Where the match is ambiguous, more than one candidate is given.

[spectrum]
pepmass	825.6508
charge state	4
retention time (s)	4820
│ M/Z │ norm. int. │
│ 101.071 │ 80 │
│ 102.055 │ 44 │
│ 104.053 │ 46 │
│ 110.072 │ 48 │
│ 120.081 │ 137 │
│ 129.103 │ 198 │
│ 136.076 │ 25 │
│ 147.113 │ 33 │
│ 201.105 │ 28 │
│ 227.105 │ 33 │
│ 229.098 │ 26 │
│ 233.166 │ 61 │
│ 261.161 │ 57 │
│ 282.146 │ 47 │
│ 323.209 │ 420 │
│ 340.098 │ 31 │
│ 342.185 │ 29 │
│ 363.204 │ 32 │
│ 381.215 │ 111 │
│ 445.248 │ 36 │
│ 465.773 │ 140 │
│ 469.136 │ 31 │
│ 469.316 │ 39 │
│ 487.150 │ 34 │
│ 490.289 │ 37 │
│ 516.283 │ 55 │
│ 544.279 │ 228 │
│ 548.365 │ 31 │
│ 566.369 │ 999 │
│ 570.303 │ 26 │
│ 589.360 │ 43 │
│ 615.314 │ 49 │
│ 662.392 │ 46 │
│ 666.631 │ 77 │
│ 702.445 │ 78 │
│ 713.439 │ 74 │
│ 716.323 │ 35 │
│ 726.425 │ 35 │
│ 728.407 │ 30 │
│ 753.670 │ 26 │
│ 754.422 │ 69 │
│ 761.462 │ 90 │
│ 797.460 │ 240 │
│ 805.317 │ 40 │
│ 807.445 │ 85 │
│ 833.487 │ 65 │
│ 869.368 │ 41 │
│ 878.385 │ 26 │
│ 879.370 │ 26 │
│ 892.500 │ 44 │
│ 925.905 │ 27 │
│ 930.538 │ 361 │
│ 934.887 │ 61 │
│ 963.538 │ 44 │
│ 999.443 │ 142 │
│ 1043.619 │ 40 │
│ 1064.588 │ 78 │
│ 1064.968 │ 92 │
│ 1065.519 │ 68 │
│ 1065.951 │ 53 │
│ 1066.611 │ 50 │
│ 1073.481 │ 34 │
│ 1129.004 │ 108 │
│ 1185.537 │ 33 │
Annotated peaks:
| m/z | ion |
|---|---|
| 147.113 | y1 |
| 490.289 | y4 |
| 589.360 | y5 |
| 702.445 | y6 |
| 833.487 | y7 |
| 930.538 | y8 |
| 465.773 | y8++ |
| 1043.619 | y9 |
| 261.161 | b2 |
| 878.385 | b15++ |
| 999.443 | b17++ |
| 666.631 | b17+++ |
| 1064.968 | b18++ |
| 1129.004 | b19++ |
| 1185.537 | b20++ |
| 129.103 | y1-H2O |
| 807.445 | y14-H2O++ |
| 869.368 | b15-H2O++ |
| 925.905 | b16-H2O++ |
| 233.166 | a2 |
| 342.185 | internal LPM |
| 570.303 | internal PMLVE |
| 101.071 | imm. Q |
| 102.055 | imm. E |
| 104.053 | imm. M |
| 110.072 | imm. H |
| 120.081 | imm. F |
Possible peptides:
1) LFKPMDHDTDMAEHSLEMQLPMLVETLK (prob. 0.90)
Mods: none; Molecular formula: C144H231N35O45S4; Calculated mass: 3298.5746 Da; Cleavages seen: 11 of 27; Measured neutral mass: 3298.574 Da

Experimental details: Organism of origin: Saccharomyces cerevisiae. Percoll-gradient purified mitochondria from YPGlyA-grown cells, guanidine lysis, acetone precipitation, tryptic digestion; Evosep One with Orbitrap Exploris 480, DDA positive mode; searches include phosphoadenosine (HKSTY) and phosphorylation variable modifications. Experimental condition: material: mitochondria; method: Orbitrap Exploris 480, DDA positive mode. Cleaved with trypsin.